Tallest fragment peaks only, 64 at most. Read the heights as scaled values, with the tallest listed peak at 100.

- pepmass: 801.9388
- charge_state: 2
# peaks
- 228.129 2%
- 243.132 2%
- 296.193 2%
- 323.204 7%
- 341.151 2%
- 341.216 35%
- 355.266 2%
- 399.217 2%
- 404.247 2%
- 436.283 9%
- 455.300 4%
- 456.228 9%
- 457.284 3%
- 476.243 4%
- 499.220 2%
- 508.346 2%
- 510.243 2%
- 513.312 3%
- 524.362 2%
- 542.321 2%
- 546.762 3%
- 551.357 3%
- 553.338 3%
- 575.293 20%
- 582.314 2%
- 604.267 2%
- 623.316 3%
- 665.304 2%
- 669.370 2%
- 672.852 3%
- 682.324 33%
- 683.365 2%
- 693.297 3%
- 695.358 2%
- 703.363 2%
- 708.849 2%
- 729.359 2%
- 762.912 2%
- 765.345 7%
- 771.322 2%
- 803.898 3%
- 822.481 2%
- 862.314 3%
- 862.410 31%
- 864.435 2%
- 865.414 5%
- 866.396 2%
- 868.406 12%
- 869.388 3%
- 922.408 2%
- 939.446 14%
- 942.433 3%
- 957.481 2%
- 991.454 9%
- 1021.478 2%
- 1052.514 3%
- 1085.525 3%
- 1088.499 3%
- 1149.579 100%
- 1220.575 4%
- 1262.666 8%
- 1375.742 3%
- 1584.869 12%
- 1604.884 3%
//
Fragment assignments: b3-H2O+ = 323.204 | b3+ = 341.216 | y4+ = 456.228 | b5+ = 551.357 | y10++ = 575.293 | y11-NH3++ = 623.316 | y6-NH3+ = 665.304 | y6+ = 682.324 | y7+ = 868.406 | y8-NH3+ = 922.408 | y8+ = 939.446 | y9+ = 1052.514 | y10+ = 1149.579 | y11+ = 1262.666 | y12+ = 1375.742
Top candidate: QVLLPIAWPEHSGR
Probability: 99%
Modifications: none | Precursor mass error: -3.0 ppm | Bond coverage: 8 of 13 | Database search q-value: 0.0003 | Protein: IQ domain-containing protein N (Iqcn, A0A1D5RMD1) | Protein positions: 1257-1270 | Species: Mus musculus

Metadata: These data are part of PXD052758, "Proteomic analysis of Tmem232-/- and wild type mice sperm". The sample was prepared from Mus musculus. Digestion of the proteins employed trypsin. The data come from timsTOF Pro. The software merged each recognised isotope cluster into one peak at charge 1.